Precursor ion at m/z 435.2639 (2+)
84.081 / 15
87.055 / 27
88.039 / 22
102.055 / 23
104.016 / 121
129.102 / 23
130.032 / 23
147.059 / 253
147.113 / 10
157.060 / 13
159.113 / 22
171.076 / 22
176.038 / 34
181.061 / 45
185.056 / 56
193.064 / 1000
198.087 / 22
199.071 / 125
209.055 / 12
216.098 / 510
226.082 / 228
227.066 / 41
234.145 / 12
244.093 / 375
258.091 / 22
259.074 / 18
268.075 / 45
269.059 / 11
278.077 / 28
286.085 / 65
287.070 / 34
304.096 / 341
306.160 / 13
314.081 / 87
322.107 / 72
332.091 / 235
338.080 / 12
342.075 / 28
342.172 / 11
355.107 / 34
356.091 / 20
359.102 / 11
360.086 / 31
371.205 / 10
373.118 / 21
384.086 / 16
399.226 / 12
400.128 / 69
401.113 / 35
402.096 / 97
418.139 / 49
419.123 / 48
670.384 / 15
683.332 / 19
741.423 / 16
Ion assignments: [(84.081, "imm K-NH3"), (129.102, "y1-H2O"), (147.113, "y1"), (234.145, "y2"), (371.205, "y3"), (670.384, "y6"), (741.423, "y7")]
Peptide matches:
* KAVTVHSK: highly likely
Modified residues: none
Intensity explained: 2%
Bonds covered: 5 of 7
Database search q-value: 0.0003
Order not shown by the fragments: V3-V5

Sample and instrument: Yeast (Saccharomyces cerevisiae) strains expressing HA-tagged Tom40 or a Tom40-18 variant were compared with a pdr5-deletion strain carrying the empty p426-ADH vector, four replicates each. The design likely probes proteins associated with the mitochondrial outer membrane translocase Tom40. Sample details: organism: Saccharomyces cerevisiae. Digestion protease: trypsin. Fragmentation mode: HCD.